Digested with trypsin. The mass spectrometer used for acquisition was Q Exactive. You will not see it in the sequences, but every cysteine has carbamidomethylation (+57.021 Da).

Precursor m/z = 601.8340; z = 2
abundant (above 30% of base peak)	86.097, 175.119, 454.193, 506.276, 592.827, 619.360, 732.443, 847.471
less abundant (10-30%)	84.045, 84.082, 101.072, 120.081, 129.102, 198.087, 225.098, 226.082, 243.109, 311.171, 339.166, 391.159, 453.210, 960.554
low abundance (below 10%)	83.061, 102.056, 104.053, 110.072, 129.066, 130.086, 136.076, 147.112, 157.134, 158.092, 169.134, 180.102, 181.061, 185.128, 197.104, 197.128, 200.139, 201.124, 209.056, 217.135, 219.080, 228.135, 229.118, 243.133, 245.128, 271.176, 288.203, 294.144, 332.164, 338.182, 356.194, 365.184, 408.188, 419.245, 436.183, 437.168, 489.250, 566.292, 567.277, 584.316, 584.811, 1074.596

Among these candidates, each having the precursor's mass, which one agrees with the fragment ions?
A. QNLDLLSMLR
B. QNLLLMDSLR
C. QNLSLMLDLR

Option: A; peptide: QNLDLLSMLR. For the b and y ions, the match counts are 11 for A, 7 for B and 7 for C.

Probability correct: 99%
Peaks accounted for: 84.045: Imm-Q-NH3 | 86.097: Imm-L/I | 101.072: a1 | 104.053: Imm-M | 158.092: y1-NH3 | 175.119: y1 | 200.139: int(NL-CO) | 201.124: int(LS) | 219.080: int(SM) | 225.098: b2-H2O | 226.082: b2-NH3 | 228.135: int(NL) | 229.118: int(LD) | 243.109: b2 | 271.176: y2-NH3 | 288.203: y2 | 332.164: int(LSM) | 338.182: b3-H2O | 339.166: b3-NH3 | 356.194: b3 | 419.245: y3 | 453.210: b4-H2O | 454.193: b4-NH3 | 489.250: y4-NH3 | 506.276: y4 | 566.292: b5-H2O | 567.277: b5-NH3 | 592.827: precursor-H2O^2 | 619.360: y5 | 732.443: y6 | 847.471: y7 | 960.554: y8 | 1074.596: y9